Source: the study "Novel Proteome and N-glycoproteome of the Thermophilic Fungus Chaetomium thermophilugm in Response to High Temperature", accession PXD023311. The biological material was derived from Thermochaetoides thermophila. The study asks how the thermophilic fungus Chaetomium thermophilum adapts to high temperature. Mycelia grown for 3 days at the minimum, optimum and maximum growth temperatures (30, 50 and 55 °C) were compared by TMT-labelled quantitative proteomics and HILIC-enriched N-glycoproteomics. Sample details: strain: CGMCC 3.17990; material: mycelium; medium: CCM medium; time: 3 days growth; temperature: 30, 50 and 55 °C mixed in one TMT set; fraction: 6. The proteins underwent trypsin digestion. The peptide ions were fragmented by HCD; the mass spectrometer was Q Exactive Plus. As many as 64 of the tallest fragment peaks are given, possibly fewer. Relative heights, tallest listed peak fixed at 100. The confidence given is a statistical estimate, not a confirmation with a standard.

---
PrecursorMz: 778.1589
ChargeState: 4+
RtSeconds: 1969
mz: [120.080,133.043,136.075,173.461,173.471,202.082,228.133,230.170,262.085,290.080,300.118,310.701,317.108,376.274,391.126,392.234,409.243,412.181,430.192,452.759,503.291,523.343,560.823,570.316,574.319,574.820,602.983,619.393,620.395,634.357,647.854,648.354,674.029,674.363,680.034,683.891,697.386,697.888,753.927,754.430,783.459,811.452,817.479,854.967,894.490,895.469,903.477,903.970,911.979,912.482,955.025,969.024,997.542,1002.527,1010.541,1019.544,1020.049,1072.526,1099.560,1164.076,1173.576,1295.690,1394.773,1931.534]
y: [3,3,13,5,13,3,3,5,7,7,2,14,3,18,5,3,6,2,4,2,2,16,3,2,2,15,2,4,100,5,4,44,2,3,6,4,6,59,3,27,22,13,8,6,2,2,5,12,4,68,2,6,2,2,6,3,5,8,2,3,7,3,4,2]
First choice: (tmt)-K(tmt)DDSPFFVLNSDITC(cam)EYPFK(tmt) - 0.99
Molecular formula: C135[13C]12H220N27[15N]3O41S; Calculated monoisotopic mass: 3108.6087 Da; Precursor error: -0.7 ppm; Explained intensity: 87%; Bonds covered: 16 of 19; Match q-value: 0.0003; Source protein: Mannose-1-phosphate guanyltransferase (CTHT_0042260, G0SAH0); Location: 99-118; Taxon: Chaetomium thermophilum; Residues the ladder does not order: K1-D3, P5-F6
Assigned peaks: 120.080 = immonium F, 133.043 = immonium C(cam), 136.075 = immonium Y, 202.082 = int. NS, 228.133 = int. LN, 230.170 = whole tag, 262.085 = int. TC(cam), 290.080 = int. C(cam)E, 300.118 = int. DSP, 310.701 = y3(2+), 317.108 = int. NSD, 376.274 = y1, 391.126 = int. TC(cam)E, 392.234 = y4(2+), 409.243 = b3(2+), 430.192 = int. LNSD, 452.759 = b4(2+), 523.343 = y2, 574.820 = b6(2+), 620.395 = y3, 648.354 = b7(2+), 697.888 = b8(2+), 754.430 = b9(2+), 783.459 = y4, 811.452 = b10(2+), 817.479 = b3, 854.967 = b11(2+), 894.490 = y5-H2O, 895.469 = y5-NH3, 903.477 = b12-H2O(2+), 903.970 = b12-NH3(2+), 912.482 = b12(2+), 969.024 = b13(2+), 1010.541 = b14-H2O(2+), 1019.544 = b14(2+), 1020.049 = b14(2+)+i, 1072.526 = y6, 1099.560 = b15(2+), 1164.076 = b16(2+), 1173.576 = y7, 1295.690 = b7, 1394.773 = b8